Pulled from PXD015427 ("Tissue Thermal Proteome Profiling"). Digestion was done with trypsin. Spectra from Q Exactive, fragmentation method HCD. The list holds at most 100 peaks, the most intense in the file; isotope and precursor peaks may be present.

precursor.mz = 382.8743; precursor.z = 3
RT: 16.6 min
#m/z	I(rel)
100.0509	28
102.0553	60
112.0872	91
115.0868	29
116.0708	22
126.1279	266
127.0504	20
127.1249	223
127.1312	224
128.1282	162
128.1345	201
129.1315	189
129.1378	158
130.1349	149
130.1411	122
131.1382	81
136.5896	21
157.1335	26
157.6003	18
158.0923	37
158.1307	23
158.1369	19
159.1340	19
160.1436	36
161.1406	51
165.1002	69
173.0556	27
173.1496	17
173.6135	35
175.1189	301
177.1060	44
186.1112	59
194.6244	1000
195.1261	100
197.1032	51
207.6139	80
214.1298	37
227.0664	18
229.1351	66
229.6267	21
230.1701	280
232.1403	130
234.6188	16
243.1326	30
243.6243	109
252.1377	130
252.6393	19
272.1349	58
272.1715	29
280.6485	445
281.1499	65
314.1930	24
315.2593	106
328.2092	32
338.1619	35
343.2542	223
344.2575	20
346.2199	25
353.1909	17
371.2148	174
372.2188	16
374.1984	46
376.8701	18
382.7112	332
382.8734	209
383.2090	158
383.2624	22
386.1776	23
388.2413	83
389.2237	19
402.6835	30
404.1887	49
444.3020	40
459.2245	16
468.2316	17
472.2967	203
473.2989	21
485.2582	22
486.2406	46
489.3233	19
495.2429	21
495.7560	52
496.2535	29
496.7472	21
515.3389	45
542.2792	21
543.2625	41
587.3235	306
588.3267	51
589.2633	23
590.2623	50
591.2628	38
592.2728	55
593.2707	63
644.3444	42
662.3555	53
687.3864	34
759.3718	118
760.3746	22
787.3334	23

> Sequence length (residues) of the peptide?
The peptide has 8 residues.

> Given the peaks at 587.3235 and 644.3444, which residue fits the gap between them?
A difference of 57.0209 is observed; it matches glycine (G), residue mass 57.0215.

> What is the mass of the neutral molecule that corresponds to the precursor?
(m/z − 1.00728) × 3 = 1145.601 Da.

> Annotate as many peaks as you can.
ion	m/z
y_1 +R	175.1189
y_3 +GR	388.2413
y_3++	194.6244
y_4++ +N(deam)	252.1377
y_5++ +G	280.6485
y_6++ +D	338.1619
y_7++ +E	402.6835
b_1 +(tmt)-I	343.2542
b_2 +E	472.2967
b_3 +D	587.3235
b_4 +G	644.3444
b_5 +N(deam)	759.3718
y_1-NH3	158.0923
y_2-NH3	314.1930
y_2-NH3++	157.6003
y_3-NH3	371.2148
y_3-NH3++	186.1112
y_4-H2O	485.2582
y_4-NH3	486.2406
y_4-NH3++	243.6243
y_5-NH3	543.2625
y_5-NH3++	272.1349
y_7-NH3	787.3334
a_1	315.2593
a_2	444.3020
parent-H2O+++	376.8701
parent+++	382.8734
DG internal	173.0556
GR internal	214.1298
GN(deam)GR internal	386.1776
Imm-E	102.0553
Imm-R-NH3	112.0872
intact tag	230.1701
reporter ion	126.1279
reporter ion	127.1249
reporter ion	127.1312
reporter ion	128.1282
reporter ion	128.1345
reporter ion	129.1315
reporter ion	129.1378
reporter ion	130.1349
reporter ion	130.1411
reporter ion	131.1382
y_3++ isotope	195.1261
y_4++ isotope	252.6393
y_5++ isotope	281.1499
b_1 isotope	344.2575
y_3-NH3 isotope	372.2188
parent+++ isotope	383.2090
b_2 isotope	473.2989
b_3 isotope	588.3267
b_5 isotope	760.3746

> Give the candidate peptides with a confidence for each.
1. (tmt)-IEDGN(deam)GRR (99%)